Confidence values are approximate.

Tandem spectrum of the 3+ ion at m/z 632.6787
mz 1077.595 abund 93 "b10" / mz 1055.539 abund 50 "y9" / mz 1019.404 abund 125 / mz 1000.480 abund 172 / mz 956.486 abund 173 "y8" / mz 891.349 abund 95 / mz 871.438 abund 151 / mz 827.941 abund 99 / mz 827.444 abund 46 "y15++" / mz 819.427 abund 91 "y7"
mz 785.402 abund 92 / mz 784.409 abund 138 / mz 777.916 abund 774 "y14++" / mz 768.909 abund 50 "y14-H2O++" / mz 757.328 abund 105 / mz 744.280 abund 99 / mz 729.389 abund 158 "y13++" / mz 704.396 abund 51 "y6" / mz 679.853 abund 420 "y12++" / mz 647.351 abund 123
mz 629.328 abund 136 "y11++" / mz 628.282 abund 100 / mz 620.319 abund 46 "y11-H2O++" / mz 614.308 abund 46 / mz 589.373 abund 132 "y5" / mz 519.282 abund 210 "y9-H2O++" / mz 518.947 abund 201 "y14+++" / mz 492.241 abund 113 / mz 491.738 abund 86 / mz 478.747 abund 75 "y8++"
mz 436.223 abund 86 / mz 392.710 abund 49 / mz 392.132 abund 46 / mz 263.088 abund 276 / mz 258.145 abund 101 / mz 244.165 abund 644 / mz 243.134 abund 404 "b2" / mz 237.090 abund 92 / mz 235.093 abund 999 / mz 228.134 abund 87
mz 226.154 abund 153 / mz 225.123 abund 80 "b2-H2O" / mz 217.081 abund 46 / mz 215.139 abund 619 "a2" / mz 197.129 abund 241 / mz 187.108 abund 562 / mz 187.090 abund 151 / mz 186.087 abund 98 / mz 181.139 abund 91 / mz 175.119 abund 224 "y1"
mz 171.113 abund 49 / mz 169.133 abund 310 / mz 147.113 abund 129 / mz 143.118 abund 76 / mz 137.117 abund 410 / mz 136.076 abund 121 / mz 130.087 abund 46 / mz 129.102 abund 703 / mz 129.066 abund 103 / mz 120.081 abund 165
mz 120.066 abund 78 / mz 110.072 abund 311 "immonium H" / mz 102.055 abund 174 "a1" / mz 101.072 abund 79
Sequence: EIVPVTTTVHDDKGTKR - 0.99
Modifications: none; Molecular formula: C81H138N24O28; Calculated mass: 1895.0112 Da; Mass error: +1.6 ppm; Bonds covered: 11 of 16; Protein match: 3-ketoacyl-CoA thiolase, peroxisomal (ACAA1, P09110); Location: 222-238; Stretches of unproven order: E1-I2, K13-K16

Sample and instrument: This sample is of Homo sapiens origin. The technique used to fragment the peptides was HCD.